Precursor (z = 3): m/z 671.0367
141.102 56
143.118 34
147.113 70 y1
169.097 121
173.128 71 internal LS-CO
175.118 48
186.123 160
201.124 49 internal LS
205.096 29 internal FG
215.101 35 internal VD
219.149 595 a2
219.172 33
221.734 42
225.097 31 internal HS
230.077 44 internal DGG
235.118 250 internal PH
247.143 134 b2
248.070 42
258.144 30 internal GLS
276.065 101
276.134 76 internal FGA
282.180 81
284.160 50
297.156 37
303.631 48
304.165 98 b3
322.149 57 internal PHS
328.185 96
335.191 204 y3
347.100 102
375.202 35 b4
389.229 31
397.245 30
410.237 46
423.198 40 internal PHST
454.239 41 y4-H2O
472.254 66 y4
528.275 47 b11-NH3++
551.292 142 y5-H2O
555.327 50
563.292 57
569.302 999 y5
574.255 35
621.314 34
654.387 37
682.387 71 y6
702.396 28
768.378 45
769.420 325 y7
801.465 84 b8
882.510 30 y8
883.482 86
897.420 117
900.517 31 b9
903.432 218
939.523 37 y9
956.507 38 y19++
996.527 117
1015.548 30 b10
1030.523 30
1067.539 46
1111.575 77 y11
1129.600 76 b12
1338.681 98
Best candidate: VFGALK(cam)GAVDGGLSIPHSTK
Certainty: 70%
Neutral mass: 2010.088 Da

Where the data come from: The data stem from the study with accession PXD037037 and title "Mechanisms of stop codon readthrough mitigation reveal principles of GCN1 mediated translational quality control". The study covers Caenorhabditis elegans and Homo sapiens. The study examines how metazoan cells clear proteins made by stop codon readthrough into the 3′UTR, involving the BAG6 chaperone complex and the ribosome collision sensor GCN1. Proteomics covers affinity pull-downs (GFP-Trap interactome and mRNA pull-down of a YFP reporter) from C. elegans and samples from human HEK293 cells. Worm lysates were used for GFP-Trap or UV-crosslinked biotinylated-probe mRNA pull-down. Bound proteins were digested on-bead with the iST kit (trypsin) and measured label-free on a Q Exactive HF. The protein sample was treated with trypsin for digestion. Precursors were fragmented using HCD; instrument: Q Exactive HF.